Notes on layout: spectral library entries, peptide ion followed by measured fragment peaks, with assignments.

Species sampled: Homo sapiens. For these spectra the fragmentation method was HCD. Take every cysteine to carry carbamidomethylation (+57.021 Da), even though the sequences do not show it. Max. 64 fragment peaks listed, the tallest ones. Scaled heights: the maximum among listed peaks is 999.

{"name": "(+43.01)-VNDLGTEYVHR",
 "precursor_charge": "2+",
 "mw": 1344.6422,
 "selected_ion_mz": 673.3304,
 "mz": [110.072,115.087,120.081,129.102,136.076,143.082,143.118,147.113,158.092,159.092,166.660,169.097,175.119,197.093,201.124,202.083,214.119,228.135,230.077,240.098,242.150,244.166,252.146,254.150,257.125,284.103,294.167,295.152,298.141,301.132,312.119,312.178,315.168,329.146,343.161,355.125,371.216,372.152,397.208,411.246,422.209,431.216,478.751,485.235,487.754,528.804,545.304,574.311,655.415,685.342,687.309,703.354,734.402,786.388,804.402,817.401,843.415,847.490,861.423,879.410,946.555,974.507,1089.533,1203.577],
 "RelativeIntensity": [99,534,74,78,92,426,26,61,40,61,25,30,304,21,47,45,77,23,222,38,40,25,65,35,83,33,25,77,29,25,42,156,23,244,50,57,23,315,44,110,30,30,31,35,21,22,23,239,33,32,27,175,45,22,221,26,107,43,999,22,38,263,167,163],
 "label": ["imm(H)","a1","","","imm(Y)","b1","","","y1-NH3","","","","y1","","","internal-ND-CO","","","internal-ND","b2-NH3","","","","","b2","","y2-H2O","y2-NH3","","","","y2","","","internal-NDL","b3-NH3","","b3","","y3","y7-H2O++","y7++","y8-H2O++","b4","y8++","","","y4","","y5-H2O","","y5","","y6-H2O","y6","","y7-H2O","","y7","","","y8","y9","y10"]}
Probability: 0.99